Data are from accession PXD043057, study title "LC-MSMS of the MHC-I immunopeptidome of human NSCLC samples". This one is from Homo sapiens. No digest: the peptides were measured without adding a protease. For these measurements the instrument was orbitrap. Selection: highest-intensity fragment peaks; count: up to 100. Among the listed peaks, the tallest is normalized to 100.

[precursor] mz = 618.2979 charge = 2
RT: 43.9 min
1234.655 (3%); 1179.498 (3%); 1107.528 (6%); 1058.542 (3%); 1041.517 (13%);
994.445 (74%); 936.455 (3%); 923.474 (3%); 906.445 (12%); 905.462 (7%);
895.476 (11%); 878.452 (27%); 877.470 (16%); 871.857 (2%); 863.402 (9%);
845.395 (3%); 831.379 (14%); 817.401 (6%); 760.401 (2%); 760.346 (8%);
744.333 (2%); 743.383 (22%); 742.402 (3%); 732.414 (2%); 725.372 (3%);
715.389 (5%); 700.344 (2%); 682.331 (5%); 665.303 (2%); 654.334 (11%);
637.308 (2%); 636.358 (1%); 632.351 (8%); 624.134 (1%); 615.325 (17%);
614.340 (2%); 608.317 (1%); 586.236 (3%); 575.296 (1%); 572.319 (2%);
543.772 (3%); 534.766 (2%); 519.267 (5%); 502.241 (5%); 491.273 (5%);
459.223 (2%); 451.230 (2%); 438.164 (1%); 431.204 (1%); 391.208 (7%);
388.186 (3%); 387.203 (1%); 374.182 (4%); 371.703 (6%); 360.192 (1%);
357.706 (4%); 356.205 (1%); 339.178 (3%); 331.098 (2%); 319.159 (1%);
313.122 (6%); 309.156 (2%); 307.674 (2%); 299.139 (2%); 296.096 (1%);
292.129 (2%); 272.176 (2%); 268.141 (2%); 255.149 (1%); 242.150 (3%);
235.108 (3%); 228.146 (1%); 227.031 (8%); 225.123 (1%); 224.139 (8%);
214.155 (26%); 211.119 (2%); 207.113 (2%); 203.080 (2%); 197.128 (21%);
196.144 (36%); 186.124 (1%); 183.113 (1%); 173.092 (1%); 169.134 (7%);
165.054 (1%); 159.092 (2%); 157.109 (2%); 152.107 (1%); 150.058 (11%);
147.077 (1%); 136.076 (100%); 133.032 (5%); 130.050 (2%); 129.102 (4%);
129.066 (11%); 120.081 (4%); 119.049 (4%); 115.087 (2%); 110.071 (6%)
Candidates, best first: {"QIYARQYYM": "99%"}
Molecular formula: C57H82N14O15S | Precursor error: +0.6 ppm | Cleavages seen: 7 of 8 | Source protein: Homocysteine-responsive endoplasmic reticulum-resident ubiquitin-like domain member 1 protein (HERPUD1, Q15011) | Species: Homo sapiens | Neutral mass: 1234.581 Da
Ion assignments:
136.076	Y immonium
150.058	y1+
207.113	int YA-CO
214.155	a2+
224.139	b2-H2O+
225.123	b2-NH3+
228.146	int AR
235.108	int YA
242.150	b2+
292.129	int QY
307.674	b5-H2O++
313.122	y2+
356.205	int ARQ
371.703	b6-H2O++
387.203	b3-H2O+
388.186	b3-NH3+
391.208	int YAR
459.223	b4-NH3+
519.267	int YARQ
534.766	b8-H2O++
543.772	b8++
586.236	y4-H2O+
614.340	b5-H2O+
615.325	b5-NH3+
632.351	b5+
742.402	b6-H2O+
743.383	b6-NH3+
760.346	y5+
831.379	y6+
895.476	a7+
905.462	b7-H2O+
906.445	b7-NH3+
923.474	b7+
994.445	y7+
1107.528	y8+